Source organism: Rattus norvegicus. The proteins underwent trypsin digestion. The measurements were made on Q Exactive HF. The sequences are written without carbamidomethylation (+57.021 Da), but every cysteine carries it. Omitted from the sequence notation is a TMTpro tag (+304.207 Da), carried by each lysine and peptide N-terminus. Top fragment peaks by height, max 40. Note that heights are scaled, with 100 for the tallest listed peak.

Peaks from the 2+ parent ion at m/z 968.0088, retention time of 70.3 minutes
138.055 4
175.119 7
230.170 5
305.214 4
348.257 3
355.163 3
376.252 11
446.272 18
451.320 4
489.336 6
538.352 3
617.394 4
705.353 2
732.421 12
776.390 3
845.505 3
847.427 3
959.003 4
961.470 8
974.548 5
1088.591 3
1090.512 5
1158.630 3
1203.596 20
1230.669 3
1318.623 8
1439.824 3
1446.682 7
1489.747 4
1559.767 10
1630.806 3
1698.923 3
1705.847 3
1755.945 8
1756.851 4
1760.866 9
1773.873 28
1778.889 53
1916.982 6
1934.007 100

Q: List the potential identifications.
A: ALQDLENAASGDATVR
Confidence in the match: very strong

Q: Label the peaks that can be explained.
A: 175.12: y1, 446.27: y4, 705.35: y7, 776.39: y8, 847.43: y9, 961.47: y10, 1090.51: y11, 1203.60: y12, 1318.62: y13, 1446.68: y14, 1559.77: y15, 376.25: b1, 489.34: b2, 617.39: b3, 732.42: b4, 845.51: b5, 974.55: b6, 1088.59: b7, 1230.67: b9, 1489.75: b12, 348.26: a1, 959.00: precursor-18^2+, 305.21: cleaved tag

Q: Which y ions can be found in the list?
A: y1, y4, y7, y8, y9, y10, y11, y12, y13, y14 and y15.